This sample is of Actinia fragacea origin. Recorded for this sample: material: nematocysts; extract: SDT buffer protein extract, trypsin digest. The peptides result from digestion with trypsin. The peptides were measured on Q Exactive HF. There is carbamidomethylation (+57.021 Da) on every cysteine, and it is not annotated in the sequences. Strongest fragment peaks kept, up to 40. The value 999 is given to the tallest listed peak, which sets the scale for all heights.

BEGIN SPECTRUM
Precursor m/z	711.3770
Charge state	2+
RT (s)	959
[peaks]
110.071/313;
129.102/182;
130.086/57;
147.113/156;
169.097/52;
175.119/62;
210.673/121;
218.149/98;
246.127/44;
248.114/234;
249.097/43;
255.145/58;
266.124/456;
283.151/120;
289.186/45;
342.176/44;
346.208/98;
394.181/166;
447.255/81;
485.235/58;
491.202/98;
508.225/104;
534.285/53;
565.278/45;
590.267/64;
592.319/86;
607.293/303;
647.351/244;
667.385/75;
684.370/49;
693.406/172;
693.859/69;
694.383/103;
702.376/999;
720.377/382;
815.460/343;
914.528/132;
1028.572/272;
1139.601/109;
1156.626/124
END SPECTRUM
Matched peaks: immonium H 110.071; y1-H2O 129.102; y1-NH3 130.086; y1 147.113; int PA 169.097; y2 218.149; b3-H2O 248.114; b3 266.124; y3 289.186; int QNV 342.176; y4 346.208; b4 394.181; y5 447.255; int PASTGA 485.235; b5-NH3 491.202; b5 508.225; y6 534.285; b6-NH3 590.267; b6 607.293; y13²⁺ 647.351; y8-H2O 684.370; y8 702.376; b7 720.377; y9 815.460; y10 914.528; y11 1028.572; y12-NH3 1139.601; y12 1156.626
Peptide call: GAHQNVIPASTGAAK
Confidence: 99%
PTMs: none | Chemical formula: C60H100N20O20 | Precursor mass error: -2.0 ppm | Share of listed intensity explained: 84% | Bonds covered: 12 of 14 | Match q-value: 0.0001 | Protein: Glyceraldehyde-3-phosphate dehydrogenase (LOC116300146, A0A6P8I9T7) | Protein positions: 200-214 | Residues the ladder does not order: G1-A2, P8-A9